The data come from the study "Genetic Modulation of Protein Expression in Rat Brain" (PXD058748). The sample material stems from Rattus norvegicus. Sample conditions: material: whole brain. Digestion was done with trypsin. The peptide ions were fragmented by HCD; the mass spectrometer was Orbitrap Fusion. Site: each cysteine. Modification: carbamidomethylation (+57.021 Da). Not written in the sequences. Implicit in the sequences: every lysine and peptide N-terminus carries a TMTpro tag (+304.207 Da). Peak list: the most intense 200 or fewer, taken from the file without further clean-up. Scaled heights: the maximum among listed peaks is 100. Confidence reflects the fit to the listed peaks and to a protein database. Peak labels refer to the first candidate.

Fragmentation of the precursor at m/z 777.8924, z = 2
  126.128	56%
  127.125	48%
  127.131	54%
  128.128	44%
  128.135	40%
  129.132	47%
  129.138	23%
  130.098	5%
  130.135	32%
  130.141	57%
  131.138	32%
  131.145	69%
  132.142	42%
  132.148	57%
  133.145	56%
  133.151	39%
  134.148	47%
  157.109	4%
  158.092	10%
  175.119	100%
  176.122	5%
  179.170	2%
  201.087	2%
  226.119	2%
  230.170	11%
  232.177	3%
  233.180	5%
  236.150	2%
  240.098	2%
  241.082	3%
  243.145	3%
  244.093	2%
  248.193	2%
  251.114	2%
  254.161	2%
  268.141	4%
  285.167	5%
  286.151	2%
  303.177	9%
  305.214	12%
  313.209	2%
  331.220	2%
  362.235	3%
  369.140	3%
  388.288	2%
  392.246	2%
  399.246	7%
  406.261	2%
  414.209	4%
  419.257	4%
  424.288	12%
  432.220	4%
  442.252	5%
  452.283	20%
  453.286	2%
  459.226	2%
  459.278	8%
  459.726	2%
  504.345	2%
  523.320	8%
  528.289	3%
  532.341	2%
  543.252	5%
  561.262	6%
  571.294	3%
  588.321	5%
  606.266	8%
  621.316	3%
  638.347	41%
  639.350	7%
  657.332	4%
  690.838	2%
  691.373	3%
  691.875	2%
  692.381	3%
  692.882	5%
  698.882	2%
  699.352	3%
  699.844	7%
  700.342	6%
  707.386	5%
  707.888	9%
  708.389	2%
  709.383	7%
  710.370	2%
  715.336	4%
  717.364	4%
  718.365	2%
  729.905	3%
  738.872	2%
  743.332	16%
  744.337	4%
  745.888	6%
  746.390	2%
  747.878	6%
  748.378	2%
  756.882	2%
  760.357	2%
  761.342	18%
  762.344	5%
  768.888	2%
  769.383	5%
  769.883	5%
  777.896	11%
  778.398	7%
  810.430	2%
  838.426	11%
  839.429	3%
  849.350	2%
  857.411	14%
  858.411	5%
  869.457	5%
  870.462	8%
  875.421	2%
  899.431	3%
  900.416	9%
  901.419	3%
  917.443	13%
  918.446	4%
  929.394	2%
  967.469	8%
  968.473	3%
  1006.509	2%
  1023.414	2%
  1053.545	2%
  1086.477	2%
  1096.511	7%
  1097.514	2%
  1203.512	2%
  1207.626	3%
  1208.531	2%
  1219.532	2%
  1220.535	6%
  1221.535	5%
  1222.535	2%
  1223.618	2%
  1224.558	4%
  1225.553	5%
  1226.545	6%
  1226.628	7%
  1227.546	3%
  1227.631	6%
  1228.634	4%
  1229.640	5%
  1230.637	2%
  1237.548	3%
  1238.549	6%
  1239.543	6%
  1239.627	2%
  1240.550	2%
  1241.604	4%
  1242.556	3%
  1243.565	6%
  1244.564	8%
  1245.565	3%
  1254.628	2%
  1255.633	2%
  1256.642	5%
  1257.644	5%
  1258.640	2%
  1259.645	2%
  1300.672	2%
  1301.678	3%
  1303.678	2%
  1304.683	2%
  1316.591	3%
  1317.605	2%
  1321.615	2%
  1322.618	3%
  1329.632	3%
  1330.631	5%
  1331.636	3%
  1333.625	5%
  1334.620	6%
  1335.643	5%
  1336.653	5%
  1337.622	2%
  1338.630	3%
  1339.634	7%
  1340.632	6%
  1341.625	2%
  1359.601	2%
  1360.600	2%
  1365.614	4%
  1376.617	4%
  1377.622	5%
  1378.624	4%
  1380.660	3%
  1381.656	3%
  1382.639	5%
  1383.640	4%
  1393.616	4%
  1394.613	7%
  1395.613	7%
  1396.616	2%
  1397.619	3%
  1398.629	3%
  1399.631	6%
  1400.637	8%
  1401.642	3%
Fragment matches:
175.119	y1
331.220	y2
459.278	y3
588.321	y4
717.364	y5
362.235	b1
1224.558	b8
1380.660	b9
690.838	b9 2+
157.109	y1-H2O
158.092	y1-NH3
313.209	y2-H2O
442.252	y3-NH3
571.294	y4-NH3
699.352	y5-H2O
745.888	precursor-CH4SO 2+
768.888	precursor-H2O 2+
414.209	int. EQR
543.252	int. EEQR
305.214	intact tag
126.128	reporter ion
127.125	reporter ion
127.131	reporter ion
128.128	reporter ion
128.135	reporter ion
129.132	reporter ion
129.138	reporter ion
130.135	reporter ion
130.141	reporter ion
131.138	reporter ion
131.145	reporter ion
132.142	reporter ion
132.148	reporter ion
133.145	reporter ion
133.151	reporter ion
134.148	reporter ion
176.122	y1 iso1
718.365	y5 iso1
746.390	precursor-CH4SO 2+ iso1
1225.553	b8 iso1
1381.656	b9 iso1
First choice: GMPM[Oxidation]TEEQRR
Confidence: toss-up
Close rivals: GM[Oxidation]PMTEEQRR - toss-up
The site of the modification is ambiguous.
Protein's organism: Rattus norvegicus; Precursor neutral mass: 1553.770 Da